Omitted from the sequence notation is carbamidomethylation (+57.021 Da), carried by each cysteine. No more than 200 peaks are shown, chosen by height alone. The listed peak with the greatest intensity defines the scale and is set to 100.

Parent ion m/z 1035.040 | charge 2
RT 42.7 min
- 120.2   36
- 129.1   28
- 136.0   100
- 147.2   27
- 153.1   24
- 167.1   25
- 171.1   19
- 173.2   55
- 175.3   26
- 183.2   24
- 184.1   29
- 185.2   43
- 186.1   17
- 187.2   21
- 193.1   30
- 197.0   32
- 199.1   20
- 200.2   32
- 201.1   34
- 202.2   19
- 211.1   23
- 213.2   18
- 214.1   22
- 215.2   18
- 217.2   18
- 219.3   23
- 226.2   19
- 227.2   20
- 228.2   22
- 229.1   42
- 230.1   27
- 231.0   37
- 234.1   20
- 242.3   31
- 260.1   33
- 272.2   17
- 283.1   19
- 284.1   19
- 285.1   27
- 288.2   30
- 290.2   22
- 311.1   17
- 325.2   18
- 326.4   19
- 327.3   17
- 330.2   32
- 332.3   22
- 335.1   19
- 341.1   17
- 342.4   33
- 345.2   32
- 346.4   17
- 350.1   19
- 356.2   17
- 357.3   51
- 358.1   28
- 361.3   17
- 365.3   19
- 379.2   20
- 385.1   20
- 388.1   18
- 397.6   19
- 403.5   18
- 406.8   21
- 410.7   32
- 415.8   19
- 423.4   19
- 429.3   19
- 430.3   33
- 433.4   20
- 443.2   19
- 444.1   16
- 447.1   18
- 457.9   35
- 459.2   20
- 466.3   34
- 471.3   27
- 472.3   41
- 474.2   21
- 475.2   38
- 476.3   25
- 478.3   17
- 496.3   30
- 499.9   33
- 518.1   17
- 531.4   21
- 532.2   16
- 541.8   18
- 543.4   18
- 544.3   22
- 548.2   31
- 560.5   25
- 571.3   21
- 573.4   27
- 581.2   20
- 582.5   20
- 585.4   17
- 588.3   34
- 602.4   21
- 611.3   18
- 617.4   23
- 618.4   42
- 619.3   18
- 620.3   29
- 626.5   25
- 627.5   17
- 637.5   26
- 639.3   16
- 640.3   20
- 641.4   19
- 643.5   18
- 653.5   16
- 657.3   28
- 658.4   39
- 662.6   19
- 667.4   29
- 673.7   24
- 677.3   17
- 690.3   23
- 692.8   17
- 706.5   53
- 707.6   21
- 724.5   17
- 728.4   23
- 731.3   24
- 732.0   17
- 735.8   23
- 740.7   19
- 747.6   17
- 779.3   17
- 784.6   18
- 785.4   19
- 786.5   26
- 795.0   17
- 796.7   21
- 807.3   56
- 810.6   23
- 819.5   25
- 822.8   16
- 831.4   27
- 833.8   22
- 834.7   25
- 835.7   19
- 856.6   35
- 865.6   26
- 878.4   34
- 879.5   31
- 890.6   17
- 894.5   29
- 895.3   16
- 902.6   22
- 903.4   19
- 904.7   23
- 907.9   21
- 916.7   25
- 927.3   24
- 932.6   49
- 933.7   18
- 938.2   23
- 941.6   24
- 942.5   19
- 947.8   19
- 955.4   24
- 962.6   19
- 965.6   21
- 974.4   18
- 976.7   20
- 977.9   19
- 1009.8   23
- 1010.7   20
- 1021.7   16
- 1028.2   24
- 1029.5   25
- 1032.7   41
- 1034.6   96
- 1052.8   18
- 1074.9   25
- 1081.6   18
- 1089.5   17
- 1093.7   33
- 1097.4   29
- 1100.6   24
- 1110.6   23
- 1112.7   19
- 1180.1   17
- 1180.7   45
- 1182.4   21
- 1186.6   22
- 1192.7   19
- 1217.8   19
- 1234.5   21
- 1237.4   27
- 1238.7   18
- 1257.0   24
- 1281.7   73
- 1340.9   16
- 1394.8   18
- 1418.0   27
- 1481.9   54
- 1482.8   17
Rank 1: FVNNISLTSQSFIM[+15.9949]NPIK (99%)
Modified residues: oxidation on M14; Matched intensity: 16%; Bond coverage: 15 of 17; Protein match: Elongation factor Ts (tsf, P57326); Residues: 224-241; Stretches of unproven order: F1-N3
Fragment assignments:
1281.7	y11
1481.9	y13
357.3	y3
1180.7	y10
229.1	b2-H2O
618.4	y5
658.4	b6-NH3
475.2	b4
588.3	b5
878.4	y7
260.1	y2
1093.7	y9
242.3	y2-H2O
129.1	y1-H2O
147.2	y1
471.3	y4
731.3	y6
219.3	a2
571.3	b5-NH3
965.6	y8
976.7	b9
619.3	y5+i
1394.8	y12
361.3	b3
1482.8	y13+i

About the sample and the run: Species sampled: Buchnera aphidicola str. APS (Acyrthosiphon pisum). Tests a procedure to isolate flagellum basal body complexes from the membrane of the aphid endosymbiont Buchnera aphidicola. Samples were taken at five successive purification steps (lysate, pH 10, first spin, third spin, final pellet) and analysed by proteomics to follow the enrichment of flagellum-related proteins. Conditions of this sample: strain: APS (symbiont of Acyrthosiphon pisum); material: Buchnera cells isolated from pea aphids; host: Acyrthosiphon pisum line LSR1, 4th instar. Enzyme: trypsin. MS/MS acquired on Orbitrap Fusion. Fragment m/z values are accurate only to about 0.5.